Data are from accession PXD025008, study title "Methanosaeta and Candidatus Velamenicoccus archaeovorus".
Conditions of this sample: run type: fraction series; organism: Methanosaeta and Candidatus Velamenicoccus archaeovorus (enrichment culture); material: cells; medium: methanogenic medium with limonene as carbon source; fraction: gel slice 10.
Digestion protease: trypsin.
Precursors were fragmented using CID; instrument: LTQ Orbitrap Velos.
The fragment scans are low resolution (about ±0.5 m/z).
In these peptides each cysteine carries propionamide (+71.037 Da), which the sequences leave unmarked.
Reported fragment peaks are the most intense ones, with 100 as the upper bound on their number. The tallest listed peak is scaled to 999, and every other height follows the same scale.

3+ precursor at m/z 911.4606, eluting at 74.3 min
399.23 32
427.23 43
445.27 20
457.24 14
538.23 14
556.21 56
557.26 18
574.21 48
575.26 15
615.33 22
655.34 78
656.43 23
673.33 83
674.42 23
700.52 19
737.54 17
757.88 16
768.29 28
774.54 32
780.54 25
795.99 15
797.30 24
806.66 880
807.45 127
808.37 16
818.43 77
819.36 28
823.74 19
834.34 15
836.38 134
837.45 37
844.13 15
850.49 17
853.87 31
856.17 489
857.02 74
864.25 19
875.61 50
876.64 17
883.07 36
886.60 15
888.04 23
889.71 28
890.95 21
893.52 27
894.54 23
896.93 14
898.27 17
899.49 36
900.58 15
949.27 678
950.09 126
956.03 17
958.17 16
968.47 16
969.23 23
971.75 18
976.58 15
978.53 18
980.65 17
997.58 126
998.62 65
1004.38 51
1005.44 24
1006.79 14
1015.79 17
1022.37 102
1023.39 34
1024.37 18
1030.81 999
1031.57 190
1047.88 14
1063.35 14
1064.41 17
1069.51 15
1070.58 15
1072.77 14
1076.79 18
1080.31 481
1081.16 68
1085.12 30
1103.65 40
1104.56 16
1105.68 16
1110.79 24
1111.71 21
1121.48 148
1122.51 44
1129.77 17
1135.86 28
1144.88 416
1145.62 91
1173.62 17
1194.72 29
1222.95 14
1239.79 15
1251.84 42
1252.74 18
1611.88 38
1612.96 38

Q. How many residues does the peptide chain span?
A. The peptide is 24 residues long.

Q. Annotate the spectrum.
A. 997.58 -> y9; 1611.88 -> y15; 806.66 -> y15^2; 856.17 -> y16^2 +V; 949.27 -> y17^2 +W; 1030.81 -> y18^2 +Y; 1080.31 -> y19^2 +V; 1144.88 -> y20^2 +E; 1251.84 -> y22^2 +DV; 445.27 -> b4; 574.21 -> b5 +E; 673.33 -> b6 +V; 836.38 -> b7 +Y; 1022.37 -> b8 +W; 1121.48 -> b9 +V; 427.23 -> b4-H2O; 556.21 -> b5-H2O; 655.34 -> b6-H2O; 818.43 -> b7-H2O; 1004.38 -> b8-H2O; 557.26 -> b5-H2O isotope; 575.26 -> b5 isotope; 656.43 -> b6-H2O isotope; 674.42 -> b6 isotope; 819.36 -> b7-H2O isotope; 837.45 -> b7 isotope; 998.62 -> y9 isotope; 1005.44 -> b8-H2O isotope; 1023.39 -> b8 isotope; 1122.51 -> b9 isotope; 1612.96 -> y15 isotope

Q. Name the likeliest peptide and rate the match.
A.
- ETDVEVYWVPGAFEIPTVAM[Oxidation]HVVK | almost certain